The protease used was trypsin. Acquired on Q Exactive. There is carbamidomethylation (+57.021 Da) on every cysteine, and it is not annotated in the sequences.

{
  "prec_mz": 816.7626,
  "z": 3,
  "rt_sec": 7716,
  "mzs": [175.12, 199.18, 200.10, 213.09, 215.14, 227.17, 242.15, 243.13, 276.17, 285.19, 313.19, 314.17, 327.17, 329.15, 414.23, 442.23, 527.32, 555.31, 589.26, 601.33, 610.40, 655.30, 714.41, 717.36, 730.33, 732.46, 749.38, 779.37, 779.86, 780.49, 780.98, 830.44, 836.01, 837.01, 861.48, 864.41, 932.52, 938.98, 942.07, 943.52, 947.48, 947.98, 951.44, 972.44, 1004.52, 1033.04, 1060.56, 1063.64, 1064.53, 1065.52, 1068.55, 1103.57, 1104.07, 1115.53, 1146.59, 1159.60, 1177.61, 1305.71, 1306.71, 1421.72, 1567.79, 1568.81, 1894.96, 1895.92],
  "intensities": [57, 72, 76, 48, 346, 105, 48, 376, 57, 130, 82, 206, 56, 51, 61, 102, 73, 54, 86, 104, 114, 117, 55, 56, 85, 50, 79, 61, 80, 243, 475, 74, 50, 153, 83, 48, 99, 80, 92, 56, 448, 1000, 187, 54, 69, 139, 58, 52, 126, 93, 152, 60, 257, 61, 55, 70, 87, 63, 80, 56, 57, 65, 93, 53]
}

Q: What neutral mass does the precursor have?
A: Multiplying (m/z − 1.00728) by 3 gives a neutral mass of 2447.266 Da.

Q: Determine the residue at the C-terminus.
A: K = lysine.

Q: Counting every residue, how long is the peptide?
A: Residues: 22.

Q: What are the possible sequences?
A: LEAAGIPTQFDKLLSDTECLVK, 99%

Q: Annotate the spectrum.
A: internal AAG = 200.10, a2 = 215.14, internal AGI = 242.15, b2 = 243.13, internal AAGI = 313.19, b3 = 314.17, internal PTQ = 327.17, internal EAAG = 329.15, a5 = 414.23, b5 = 442.23, a6 = 527.32, b6 = 555.31, internal PTQFD = 589.26, internal PTQFDK = 717.36, y6 = 749.38, y7 = 864.41, y16²⁺ = 947.48, y16²⁺+i = 947.98, y8 = 951.44, y9 = 1064.53, y20²⁺ = 1103.57, y10-H2O = 1159.60, y10 = 1177.61, y11 = 1305.71, y11+i = 1306.71, y13 = 1567.79

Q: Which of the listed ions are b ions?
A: b2, b3, b5 and b6.

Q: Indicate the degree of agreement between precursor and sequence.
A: The mass error is +1.7 ppm, as the calculated m/z is 816.7612.